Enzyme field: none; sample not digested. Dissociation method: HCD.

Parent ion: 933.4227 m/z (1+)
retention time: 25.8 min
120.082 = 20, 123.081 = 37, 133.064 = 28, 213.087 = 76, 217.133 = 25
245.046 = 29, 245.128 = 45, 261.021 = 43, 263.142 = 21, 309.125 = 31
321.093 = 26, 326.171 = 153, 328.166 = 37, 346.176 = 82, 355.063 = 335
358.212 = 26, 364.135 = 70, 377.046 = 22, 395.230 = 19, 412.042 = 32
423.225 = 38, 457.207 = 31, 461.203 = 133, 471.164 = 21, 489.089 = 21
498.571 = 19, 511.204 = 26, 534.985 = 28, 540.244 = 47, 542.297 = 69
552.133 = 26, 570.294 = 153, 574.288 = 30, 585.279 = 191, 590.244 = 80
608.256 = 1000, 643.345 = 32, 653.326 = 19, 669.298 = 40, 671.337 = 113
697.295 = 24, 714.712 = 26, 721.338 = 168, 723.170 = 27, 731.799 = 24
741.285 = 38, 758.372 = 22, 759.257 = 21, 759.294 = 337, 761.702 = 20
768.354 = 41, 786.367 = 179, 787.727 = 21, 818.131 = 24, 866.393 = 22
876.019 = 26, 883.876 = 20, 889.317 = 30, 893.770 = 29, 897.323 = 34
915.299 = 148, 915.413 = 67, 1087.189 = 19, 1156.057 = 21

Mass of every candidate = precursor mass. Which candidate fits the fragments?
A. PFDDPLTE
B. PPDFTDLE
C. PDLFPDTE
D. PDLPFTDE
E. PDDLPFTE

The answer is D.

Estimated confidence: confident, 99%
Interpreted peaks: 608.256 y5, 786.367 b7, 721.338 y6, 570.294 b5, 326.171 b3, 461.203 int PFTD, 671.337 b6, 346.176 int PFT, 590.244 y5-H2O, 213.087 b2, 364.135 y3, 542.297 a5, 915.413 parent-H2O, 245.128 int PF, 768.354 b7-H2O, 423.225 b4, 328.166 int PFT-H2O, 643.345 a6, 511.204 y4, 358.212 int LPF, 217.133 int PF-CO, 758.372 a7, 120.082 immonium F, 653.326 b6-H2O, 395.230 a4